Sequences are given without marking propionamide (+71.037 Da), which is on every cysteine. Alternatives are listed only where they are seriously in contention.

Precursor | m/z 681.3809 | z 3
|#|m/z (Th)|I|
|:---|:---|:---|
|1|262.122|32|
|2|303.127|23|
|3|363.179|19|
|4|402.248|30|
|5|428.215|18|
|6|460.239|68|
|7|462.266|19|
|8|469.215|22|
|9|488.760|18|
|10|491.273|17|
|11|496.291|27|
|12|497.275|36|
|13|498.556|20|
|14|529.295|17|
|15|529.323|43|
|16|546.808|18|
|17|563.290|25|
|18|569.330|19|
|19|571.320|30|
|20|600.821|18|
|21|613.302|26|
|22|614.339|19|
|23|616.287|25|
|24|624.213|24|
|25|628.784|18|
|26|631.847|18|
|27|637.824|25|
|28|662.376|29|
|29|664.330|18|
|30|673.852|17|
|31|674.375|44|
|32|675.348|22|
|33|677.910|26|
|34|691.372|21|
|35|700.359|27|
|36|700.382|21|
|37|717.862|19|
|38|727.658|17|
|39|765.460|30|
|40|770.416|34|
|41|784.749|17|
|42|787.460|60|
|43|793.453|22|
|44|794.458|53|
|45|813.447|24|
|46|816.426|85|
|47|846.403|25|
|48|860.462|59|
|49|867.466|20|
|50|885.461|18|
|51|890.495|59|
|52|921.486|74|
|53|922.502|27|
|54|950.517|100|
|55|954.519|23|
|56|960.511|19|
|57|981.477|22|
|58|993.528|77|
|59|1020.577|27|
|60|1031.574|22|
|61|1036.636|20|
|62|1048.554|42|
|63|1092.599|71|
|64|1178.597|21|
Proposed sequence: REPLPSLEAVYLITPSEK
Estimated confidence: 90%
Molecular formula: C93H152N22O29 | Theoretical neutral mass: 2041.1096 Da | Precursor error: +5.5 ppm | Matched intensity: 33% | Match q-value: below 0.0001 | Neutral mass: 2041.121 Da | Residues whose order the peaks leave open: R1-L4, P5-L7, I13-T14, P15-K18
Annotation: 950.517 (y8), 993.528 (b9), 1092.599 (b10), 460.239 (y4), 787.460 (y7), 674.375 (y6), 497.275 (b9(2+)), 770.416 (y7-NH3), 765.460 (a7), 496.291 (b4), 922.502 (b8), 1031.574 (y9-H2O), 793.453 (b7), 488.760 (b9-NH3(2+)), 546.808 (b10(2+))

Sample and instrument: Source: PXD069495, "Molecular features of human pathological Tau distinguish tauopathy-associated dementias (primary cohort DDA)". Sample species: Homo sapiens. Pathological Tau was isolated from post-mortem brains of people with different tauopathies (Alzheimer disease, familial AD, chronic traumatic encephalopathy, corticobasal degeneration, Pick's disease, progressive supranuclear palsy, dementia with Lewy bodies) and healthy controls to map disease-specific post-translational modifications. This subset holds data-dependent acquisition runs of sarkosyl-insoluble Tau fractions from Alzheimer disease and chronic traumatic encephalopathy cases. Sample conditions: material: cerebral cortex; clinical group: chronic traumatic encephalopathy; extract: sarkosyl-insoluble fraction. Digest: trypsin. What were the spectra measured on? timsTOF Pro.